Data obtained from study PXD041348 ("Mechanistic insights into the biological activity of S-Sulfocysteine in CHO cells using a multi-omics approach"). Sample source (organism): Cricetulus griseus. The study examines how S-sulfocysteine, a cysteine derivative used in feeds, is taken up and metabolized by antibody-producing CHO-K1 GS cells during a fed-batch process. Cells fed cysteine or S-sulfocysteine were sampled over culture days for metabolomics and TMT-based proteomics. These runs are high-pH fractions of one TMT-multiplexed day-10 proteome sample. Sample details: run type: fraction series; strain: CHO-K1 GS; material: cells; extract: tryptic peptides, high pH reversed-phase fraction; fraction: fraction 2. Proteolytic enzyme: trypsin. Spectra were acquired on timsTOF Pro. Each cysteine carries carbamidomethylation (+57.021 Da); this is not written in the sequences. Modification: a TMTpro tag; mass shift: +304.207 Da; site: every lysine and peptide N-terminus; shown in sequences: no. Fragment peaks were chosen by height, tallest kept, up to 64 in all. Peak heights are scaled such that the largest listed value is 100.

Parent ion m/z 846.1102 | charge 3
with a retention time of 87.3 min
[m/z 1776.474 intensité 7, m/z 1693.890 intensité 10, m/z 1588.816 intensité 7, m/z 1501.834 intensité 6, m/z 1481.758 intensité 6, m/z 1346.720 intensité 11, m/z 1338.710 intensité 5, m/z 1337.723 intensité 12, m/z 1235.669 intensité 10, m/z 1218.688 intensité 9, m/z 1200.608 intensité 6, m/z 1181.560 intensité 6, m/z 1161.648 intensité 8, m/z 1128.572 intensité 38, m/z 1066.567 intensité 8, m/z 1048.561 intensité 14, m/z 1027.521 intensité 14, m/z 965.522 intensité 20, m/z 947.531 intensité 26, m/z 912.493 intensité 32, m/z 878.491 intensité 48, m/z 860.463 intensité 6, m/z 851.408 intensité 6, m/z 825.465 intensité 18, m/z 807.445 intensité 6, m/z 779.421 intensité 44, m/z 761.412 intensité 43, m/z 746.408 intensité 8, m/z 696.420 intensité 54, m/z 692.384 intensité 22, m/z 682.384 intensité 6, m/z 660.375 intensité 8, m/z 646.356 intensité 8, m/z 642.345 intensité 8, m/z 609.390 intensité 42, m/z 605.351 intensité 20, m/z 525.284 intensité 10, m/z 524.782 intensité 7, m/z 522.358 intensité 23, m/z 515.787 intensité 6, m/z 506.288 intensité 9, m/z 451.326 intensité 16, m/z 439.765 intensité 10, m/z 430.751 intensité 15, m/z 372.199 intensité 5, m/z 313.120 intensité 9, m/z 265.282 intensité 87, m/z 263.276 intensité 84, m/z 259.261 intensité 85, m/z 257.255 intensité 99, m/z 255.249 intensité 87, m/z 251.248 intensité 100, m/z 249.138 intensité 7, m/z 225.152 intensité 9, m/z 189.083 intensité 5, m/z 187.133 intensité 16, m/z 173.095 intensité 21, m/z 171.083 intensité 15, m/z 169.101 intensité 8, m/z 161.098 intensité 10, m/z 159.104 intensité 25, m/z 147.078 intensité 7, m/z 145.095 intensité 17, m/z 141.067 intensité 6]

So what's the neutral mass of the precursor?
Multiplying (m/z − 1.00728) by 3 gives a neutral mass of 2535.309 Da.

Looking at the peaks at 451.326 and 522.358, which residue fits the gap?
Observed difference: 71.032. Matching residue: alanine (A). Residue mass: 71.037.

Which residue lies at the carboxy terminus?
K (lysine).

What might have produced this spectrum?
1) NSVSSVSTLGTATDSESSAK, 99%

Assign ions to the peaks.
451.326 is y1; 506.288 is b2; 522.358 is y2; 605.351 is b3; 609.390 is y3; 692.384 is b4; 696.420 is y4; 761.412 is b5-H2O; 779.421 is b5; 807.445 is y5-H2O; 825.465 is y5; 878.491 is b6; 912.493 is y6; 965.522 is b7; 1027.521 is y7; 1048.561 is b8-H2O; 1066.567 is b8; 1128.572 is y8; 1161.648 is b9-H2O; 1337.723 is b11

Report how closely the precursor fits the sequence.
m/z calculated: 846.1126. Resulting error: -2.9 ppm.

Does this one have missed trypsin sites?
No missed cleavages.